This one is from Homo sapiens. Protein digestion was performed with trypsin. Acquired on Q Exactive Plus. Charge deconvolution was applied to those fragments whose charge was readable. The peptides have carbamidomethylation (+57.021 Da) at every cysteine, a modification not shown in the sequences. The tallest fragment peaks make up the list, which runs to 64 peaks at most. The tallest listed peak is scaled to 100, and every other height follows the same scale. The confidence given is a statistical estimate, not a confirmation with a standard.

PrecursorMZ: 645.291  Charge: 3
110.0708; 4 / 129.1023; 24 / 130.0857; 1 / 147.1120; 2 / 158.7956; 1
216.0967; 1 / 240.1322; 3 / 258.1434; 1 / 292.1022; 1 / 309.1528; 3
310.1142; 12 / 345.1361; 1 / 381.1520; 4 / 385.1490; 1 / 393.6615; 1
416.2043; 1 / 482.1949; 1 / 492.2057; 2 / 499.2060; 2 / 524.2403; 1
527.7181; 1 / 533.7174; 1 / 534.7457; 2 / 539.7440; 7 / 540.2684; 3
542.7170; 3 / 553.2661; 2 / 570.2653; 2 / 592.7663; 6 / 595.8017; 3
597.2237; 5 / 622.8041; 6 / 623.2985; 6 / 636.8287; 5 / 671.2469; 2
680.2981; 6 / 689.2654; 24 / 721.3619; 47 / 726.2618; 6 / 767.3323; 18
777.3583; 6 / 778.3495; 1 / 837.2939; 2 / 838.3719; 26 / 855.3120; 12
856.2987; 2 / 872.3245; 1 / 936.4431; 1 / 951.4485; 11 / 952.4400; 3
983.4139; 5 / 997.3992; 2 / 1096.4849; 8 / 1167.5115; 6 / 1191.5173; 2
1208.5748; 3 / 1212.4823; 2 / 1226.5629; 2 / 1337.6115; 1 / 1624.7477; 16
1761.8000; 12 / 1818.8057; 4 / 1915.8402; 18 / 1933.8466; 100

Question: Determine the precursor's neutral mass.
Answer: Applying (m/z − 1.00728) × 3 yields 1932.851 Da.

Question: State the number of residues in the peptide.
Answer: The peptide has 18 residues.

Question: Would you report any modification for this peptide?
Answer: None.

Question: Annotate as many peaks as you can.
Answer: {"147.1120": "y1", "680.2981": "y6", "767.3323": "y7", "838.3719": "y8", "951.4485": "y9", "1208.5748": "y11", "1337.6115": "y12", "777.3583": "y14^2", "1624.7477": "y15", "1761.8000": "y16", "1818.8057": "y17", "310.1142": "b3", "381.1520": "b4", "482.1949": "b5", "597.2237": "b6", "726.2618": "b7", "855.3120": "b8", "983.4139": "b9", "492.2057": "b9^2", "1096.4849": "b10", "1167.5115": "b11", "129.1023": "y1-H2O", "130.0857": "y1-NH3", "258.1434": "y2-NH3", "595.8017": "y11-H2O^2", "292.1022": "b3-H2O", "837.2939": "b8-H2O", "539.7440": "b10-H2O^2", "1933.8466": "precursor", "110.0708": "immonium H"}

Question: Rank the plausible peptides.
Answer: {"DGHATDEEKLASTSCGQK": 0.99}